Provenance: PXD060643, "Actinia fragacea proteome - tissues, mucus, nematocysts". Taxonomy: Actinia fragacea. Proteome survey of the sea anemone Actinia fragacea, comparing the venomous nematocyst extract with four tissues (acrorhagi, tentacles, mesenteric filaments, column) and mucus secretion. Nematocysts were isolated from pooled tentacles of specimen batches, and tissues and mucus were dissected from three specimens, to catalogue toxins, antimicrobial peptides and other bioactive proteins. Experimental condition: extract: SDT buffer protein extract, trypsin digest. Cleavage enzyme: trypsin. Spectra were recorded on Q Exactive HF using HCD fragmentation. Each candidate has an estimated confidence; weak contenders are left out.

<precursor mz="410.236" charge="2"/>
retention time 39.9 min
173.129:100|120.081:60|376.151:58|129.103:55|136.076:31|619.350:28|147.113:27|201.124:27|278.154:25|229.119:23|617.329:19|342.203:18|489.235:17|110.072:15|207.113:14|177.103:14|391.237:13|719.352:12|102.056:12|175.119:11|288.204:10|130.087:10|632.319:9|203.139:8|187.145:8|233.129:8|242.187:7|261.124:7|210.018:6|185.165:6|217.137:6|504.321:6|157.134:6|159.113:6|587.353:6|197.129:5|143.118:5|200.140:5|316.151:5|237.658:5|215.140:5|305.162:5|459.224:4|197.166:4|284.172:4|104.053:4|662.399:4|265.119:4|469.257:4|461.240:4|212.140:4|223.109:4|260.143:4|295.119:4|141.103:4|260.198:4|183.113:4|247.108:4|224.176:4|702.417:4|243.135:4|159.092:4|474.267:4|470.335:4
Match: SLDLLMK 70%; or SLDIIMK 25%
Precursor neutral mass: 818.457 Da
Assignments (first sequence): M immonium at 104.053, y1-H2O at 129.103, y1-NH3 at 130.087, y1 at 147.113, a2 at 173.129, b2-H2O at 183.113, b2 at 201.124, y2-H2O at 260.143, y2-NH3 at 261.124, y2 at 278.154, b3 at 316.151, internal LDL at 342.203, y3 at 391.237, y4 at 504.321, y5 at 619.350